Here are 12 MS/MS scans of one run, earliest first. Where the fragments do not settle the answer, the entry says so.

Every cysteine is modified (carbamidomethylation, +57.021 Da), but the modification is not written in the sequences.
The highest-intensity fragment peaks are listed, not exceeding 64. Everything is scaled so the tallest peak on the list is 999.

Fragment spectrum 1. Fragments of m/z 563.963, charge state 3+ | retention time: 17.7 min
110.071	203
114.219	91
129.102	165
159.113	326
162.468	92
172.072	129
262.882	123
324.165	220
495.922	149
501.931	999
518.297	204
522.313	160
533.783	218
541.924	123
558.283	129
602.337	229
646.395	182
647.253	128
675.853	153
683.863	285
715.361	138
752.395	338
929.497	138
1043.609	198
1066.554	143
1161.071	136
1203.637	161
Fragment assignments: 518.30 y4; 646.40 y5 +K; 1043.61 y9; 522.31 y9++; 1203.64 y10 +C; 602.34 y10++; 683.86 y11++ +Y; 752.40 y12++ +H; 501.93 y12+++; 324.17 b3 +SVH; 647.25 b5 +YC; 159.11 a2; 558.28 parent-NH3+++; 110.07 H immonium
Proposed peptide: SVHYCPATKKTIER, 90%
Explained intensity: 68%

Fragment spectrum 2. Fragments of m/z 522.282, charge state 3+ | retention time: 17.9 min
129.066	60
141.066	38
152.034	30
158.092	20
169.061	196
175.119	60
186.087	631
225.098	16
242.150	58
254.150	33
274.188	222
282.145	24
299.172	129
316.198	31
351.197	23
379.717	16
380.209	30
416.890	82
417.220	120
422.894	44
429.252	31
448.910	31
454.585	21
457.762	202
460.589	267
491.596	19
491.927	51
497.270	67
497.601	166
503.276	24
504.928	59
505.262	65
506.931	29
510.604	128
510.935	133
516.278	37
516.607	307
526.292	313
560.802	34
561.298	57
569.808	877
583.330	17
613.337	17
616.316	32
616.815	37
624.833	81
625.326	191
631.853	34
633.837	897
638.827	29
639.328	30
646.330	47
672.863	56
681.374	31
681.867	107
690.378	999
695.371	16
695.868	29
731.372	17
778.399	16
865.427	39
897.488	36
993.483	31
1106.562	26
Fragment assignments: 175.12 y1 +R; 274.19 y2 +V; 379.72 y6++; 429.25 y7++ +V; 457.76 y8++ +G; 526.29 y9++ +H; 569.81 y10++ +S; 633.84 y11++ +Q; 422.89 y11+++; 690.38 y12++ +L; 460.59 y12+++; 503.28 y13+++ +Q; 186.09 b2 +GQ; 299.17 b3 +L; 646.33 b12++; 695.87 b13++ +V; 613.34 y5-NH3; 897.49 y8-NH3; 560.80 y10-H2O++; 561.30 y10-NH3++; 624.83 y11-H2O++; 625.33 y11-NH3++; 681.37 y12-H2O++; 681.87 y12-NH3++; 169.06 b2-NH3; 282.15 b3-NH3; 158.09 a2; 516.28 parent-H2O+++; 516.61 parent-NH3+++; 225.10 SH internal; 242.15 QL internal
Proposed peptide: GQLQSHGVQAREVR, 99%
Explained intensity: 79%

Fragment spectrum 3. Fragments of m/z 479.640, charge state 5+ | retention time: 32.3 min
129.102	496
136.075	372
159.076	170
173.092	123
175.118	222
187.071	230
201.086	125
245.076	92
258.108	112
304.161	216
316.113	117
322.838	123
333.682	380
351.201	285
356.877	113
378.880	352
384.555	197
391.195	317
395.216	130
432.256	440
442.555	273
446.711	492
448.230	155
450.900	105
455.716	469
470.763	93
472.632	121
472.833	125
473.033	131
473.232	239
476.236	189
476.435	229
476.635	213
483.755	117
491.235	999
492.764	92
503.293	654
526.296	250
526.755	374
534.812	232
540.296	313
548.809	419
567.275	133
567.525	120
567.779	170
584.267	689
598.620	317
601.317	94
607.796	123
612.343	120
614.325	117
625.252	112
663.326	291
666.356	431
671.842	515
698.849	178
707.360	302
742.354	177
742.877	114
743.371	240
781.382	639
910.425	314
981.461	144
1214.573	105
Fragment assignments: 175.12 y1 +R; 304.16 y2 +E; 432.26 y3 +K; 503.29 y4 +A; 666.36 y5 +Y; 333.68 y5++; 781.38 y6 +D; 391.20 y6++; 910.43 y7 +E; 455.72 y7++; 981.46 y8 +A; 491.24 y8++; 526.76 y9++ +A; 584.27 y10++ +D; 598.62 y15+++; 473.23 b4; 548.81 b9++; 614.33 b10++ +M; 671.84 b11++ +D; 448.23 b11+++; 707.36 b12++ +A; 742.88 b13++ +A; 446.71 y7-H2O++; 483.76 b8-NH3++; 540.30 b9-NH3++; 663.33 b11-NH3++; 698.85 b12-NH3++; 476.24 parent-NH3^5; 159.08 DA-CO internal; 173.09 AE-CO internal; 187.07 DA internal; 201.09 AE internal; 245.08 ED internal; 258.11 QE internal; 316.11 AED internal; 742.35 PREIMD internal; 136.08 Y immonium; 476.44 parent-NH3^5 iso1; 476.64 parent-NH3^5 iso2
Proposed peptide: KSQEKPREIMDAAEDYAKER, 99%
Explained intensity: 73%

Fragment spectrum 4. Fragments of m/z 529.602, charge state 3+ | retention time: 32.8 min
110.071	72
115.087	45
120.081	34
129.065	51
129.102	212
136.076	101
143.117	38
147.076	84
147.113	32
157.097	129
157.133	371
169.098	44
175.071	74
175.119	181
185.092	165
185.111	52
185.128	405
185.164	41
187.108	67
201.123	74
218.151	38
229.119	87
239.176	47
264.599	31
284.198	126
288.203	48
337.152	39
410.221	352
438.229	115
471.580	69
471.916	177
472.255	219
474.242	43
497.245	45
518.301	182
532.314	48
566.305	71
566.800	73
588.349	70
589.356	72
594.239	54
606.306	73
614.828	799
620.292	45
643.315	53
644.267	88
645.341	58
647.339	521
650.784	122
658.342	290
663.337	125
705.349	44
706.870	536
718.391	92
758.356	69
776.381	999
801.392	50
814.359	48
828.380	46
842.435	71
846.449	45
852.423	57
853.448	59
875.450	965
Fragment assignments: 175.12 y1 +R; 474.24 y7++; 566.31 y9++ +AL; 614.83 y10++ +P; 658.34 y11++ +S; 706.87 y12++ +P; 471.58 y12+++; 175.07 b2 +SS; 801.39 y6-NH3; 606.31 y10-NH3++; 147.08 a2; 120.08 F immonium
Proposed peptide: SSPSPALEQPFRDR, 90%
Explained intensity: 24%

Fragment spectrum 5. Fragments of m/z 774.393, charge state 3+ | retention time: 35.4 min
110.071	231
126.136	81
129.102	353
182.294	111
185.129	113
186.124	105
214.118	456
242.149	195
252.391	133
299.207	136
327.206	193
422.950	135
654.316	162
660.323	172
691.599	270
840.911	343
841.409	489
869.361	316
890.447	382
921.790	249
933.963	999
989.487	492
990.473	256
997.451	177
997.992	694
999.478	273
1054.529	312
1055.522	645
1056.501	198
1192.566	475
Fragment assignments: 1055.52 y10; 1192.57 y11 +H; 840.91 y15++; 890.45 y16++ +V; 933.96 y17++ +S; 997.99 y18++ +Q; 1054.53 y19++ +I; 214.12 b3 +GGV; 327.21 b4 +I; 989.49 y18-NH3++; 186.12 a3; 299.21 a4; 242.15 IQ internal; 110.07 H immonium; 841.41 y15++ iso1
Proposed peptide: GGVIQSVSSWKHGSGTQYVSTR, 90%
Explained intensity: 67%

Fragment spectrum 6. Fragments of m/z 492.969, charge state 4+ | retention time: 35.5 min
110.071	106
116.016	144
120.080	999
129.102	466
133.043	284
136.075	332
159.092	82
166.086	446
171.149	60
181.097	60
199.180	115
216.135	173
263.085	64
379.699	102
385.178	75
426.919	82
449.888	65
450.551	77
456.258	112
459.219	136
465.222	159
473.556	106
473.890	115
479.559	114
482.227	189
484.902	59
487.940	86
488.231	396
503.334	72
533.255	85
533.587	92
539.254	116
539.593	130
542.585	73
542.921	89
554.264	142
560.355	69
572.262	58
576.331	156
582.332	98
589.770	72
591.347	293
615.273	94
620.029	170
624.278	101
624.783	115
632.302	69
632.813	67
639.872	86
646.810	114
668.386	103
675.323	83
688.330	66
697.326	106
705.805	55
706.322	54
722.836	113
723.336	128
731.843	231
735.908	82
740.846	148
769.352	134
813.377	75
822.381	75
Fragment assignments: 166.09 y1 +F; 216.14 b2 +SK; 769.35 b7; 385.18 b7++; 646.81 b11++; 697.33 b12++ +T; 465.22 b12+++; 740.85 b13++ +S; 822.38 b14++ +Y; 615.27 b6-NH3; 688.33 b12-H2O++; 731.84 b13-H2O++; 813.38 b14-H2O++; 110.07 H immonium; 120.08 F immonium; 133.04 C(cam) immonium; 136.08 Y immonium; 159.09 W immonium
Proposed peptide: SKEESAHWVTHTSYCF, 90%
Explained intensity: 41%

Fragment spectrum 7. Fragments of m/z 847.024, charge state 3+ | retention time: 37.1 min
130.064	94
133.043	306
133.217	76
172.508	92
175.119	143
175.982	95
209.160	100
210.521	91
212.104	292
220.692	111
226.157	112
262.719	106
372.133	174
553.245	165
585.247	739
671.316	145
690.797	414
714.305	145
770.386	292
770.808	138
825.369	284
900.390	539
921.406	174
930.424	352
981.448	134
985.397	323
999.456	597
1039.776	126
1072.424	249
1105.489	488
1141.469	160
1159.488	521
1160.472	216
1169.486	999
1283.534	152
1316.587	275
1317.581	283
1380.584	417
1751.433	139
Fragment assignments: 175.12 y1 +R; 825.37 y7; 985.40 y8 +C; 1072.42 y9 +S; 1169.49 y10 +P; 585.25 y10++; 1283.53 y11 +N; 1380.58 y12 +P; 690.80 y12++; 770.81 y13++ +C; 714.31 b8; 900.39 b9 +W; 999.46 b10 +V; 1159.49 b11 +C; 921.41 y8-CH4SO; 1105.49 y10-CH4SO; 553.25 y10-CH4SO++; 1316.59 y12-CH4SO; 981.45 b10-H2O; 1141.47 b11-H2O; 212.10 PN internal; 226.16 PK internal; 372.13 CPN internal; 671.32 PKSGDW internal; 133.04 C(cam) immonium; 1317.58 y12-CH4SO iso1
Proposed peptide: GGDPKSGDWVCPNPSCGNM[Oxidation]NFAR, 90%
Explained intensity: 82%

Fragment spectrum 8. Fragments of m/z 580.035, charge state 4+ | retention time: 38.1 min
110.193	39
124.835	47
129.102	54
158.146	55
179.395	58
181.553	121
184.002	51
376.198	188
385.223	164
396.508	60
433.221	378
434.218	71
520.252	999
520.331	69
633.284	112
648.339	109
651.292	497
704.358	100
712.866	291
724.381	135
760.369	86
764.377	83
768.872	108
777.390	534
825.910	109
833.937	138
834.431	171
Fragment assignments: 376.20 y4; 433.22 y5 +G; 520.25 y6 +S; 651.29 y7 +M; 764.38 y8 +I; 768.87 y15++; 385.22 b3 +IRD; 724.38 b6 +PNQ; 648.34 b12++; 712.87 b13++ +E; 777.39 b14++ +E; 833.94 b15++ +I; 633.28 y7-H2O; 760.37 y15-NH3++; 704.36 b13-NH3++; 834.43 b15++ iso1
Proposed peptide: IRDPNQGGKDITEEIMSGGGSR, 90%
Explained intensity: 85%

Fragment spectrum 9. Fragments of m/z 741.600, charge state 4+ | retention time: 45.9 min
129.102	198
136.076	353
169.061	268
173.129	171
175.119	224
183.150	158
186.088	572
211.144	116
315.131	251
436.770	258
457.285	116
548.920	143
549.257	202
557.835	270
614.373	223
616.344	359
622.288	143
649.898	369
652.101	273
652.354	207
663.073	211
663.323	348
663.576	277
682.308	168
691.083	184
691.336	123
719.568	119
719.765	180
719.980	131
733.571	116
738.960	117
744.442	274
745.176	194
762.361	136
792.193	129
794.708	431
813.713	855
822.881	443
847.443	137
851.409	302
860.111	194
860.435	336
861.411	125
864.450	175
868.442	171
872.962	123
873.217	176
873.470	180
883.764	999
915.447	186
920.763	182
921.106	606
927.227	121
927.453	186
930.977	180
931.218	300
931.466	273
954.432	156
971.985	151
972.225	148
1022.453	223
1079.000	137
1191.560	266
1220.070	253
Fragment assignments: 175.12 y1 +R; 457.29 y4 +GPK; 915.45 y8; 822.88 y14++; 548.92 y14+++; 1022.45 y17++ +HFD; 1079.00 y18++ +L; 762.36 y20+++ +GA; 1191.56 y21++ +P; 794.71 y21+++; 1220.07 y22++ +G; 813.71 y22+++; 851.41 y23+++ +L; 883.76 y24+++ +P; 663.07 y24++++; 186.09 b2 +GQ; 315.13 b3 +E; 169.06 b2-NH3; 549.26 y14+++ iso1; 663.32 y24++++ iso1; 663.58 y24++++ iso2
Proposed peptide: GQEPLGPGALHFDLRDDDDAEEEGPKR, 90%
Explained intensity: 44%

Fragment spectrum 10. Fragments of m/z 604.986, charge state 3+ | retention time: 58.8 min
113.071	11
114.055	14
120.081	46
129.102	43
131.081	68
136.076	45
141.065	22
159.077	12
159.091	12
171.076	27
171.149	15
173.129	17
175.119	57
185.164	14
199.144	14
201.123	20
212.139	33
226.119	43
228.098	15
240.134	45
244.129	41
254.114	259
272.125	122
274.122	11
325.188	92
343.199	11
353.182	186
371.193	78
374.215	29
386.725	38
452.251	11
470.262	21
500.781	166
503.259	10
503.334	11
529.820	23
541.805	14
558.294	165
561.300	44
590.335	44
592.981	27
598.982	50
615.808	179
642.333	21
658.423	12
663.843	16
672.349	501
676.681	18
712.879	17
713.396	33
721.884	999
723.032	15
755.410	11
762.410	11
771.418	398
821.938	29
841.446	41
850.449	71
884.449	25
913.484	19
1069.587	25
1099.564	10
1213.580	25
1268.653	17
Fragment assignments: 175.12 y1 +R; 374.22 y3 +AQ; 503.26 y4 +E; 386.73 y6++ +LR; 500.78 y8++ +VE; 558.29 y9++ +D; 615.81 y10++ +D; 672.35 y11++ +L; 721.88 y12++ +V; 771.42 y13++ +V; 821.94 y14++ +T; 850.45 y15++ +G; 114.06 b1 +[Acetyl]-A; 171.08 b2 +G; 272.13 b3 +T; 371.19 b4 +V; 470.26 b5 +V; 642.33 y5-NH3; 755.41 y6-NH3; 1213.58 y10-NH3; 663.84 y11-NH3++; 712.88 y12-H2O++; 762.41 y13-H2O++; 841.45 y15-H2O++; 254.11 b3-H2O; 353.18 b4-H2O; 452.25 b5-H2O; 244.13 a3; 343.20 a4; 598.98 parent-H2O+++; 131.08 GT-CO internal; 141.07 GT-H2O internal; 159.08 GT internal; 171.15 VV-CO internal; 173.13 TV-CO internal; 199.14 VV internal; 201.12 TV internal
Proposed peptide: [Acetyl]-AGTVVLDDVELREAQR, 99%
Explained intensity: 83%

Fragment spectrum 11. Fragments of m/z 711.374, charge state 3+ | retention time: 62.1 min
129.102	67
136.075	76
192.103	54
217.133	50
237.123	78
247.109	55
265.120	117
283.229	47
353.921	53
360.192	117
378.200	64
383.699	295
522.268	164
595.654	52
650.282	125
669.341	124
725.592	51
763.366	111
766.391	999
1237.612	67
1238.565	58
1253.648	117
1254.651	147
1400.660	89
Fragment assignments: 522.27 y4; 669.34 y5 +F; 766.39 y6 +P; 383.70 y6++; 1400.66 y12; 265.12 b2 +YT; 378.20 b3 +I; 1253.65 b11; 247.11 b2-H2O; 360.19 b3-H2O; 237.12 a2; 136.08 Y immonium; 1254.65 b11 iso1
Proposed peptide: YTILIKYGGDEIPFSPYR, 90%
Explained intensity: 77%

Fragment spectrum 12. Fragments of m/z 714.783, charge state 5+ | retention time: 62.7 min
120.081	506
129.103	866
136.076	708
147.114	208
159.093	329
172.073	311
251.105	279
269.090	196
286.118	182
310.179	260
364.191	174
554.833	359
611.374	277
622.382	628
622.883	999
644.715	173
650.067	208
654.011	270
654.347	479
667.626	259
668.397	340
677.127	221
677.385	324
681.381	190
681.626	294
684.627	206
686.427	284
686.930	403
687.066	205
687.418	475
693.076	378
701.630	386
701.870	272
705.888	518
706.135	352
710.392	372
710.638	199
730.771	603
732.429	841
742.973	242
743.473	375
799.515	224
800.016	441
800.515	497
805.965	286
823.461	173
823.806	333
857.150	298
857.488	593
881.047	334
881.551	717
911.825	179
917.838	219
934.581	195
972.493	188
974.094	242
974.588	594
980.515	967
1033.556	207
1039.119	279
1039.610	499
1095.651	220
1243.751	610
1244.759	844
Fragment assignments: 1033.56 y9; 980.52 y17++; 654.01 y17+++; 554.83 b10++; 611.37 b11++ +L; 668.40 b12++ +N; 732.43 b13++ +Q; 805.97 b14++ +F; 120.08 F immonium; 654.35 y17+++ iso1
Proposed peptide: KLSQERPGVLLNQFPCENLLTVKDCLASIAR, 60%; or anything else, 40%

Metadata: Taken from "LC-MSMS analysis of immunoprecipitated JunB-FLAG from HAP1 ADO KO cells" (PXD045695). Source organism: Homo sapiens. Digestion of the proteins employed trypsin. Tandem mass spectra were obtained on Orbitrap Eclipse by means of HCD fragmentation.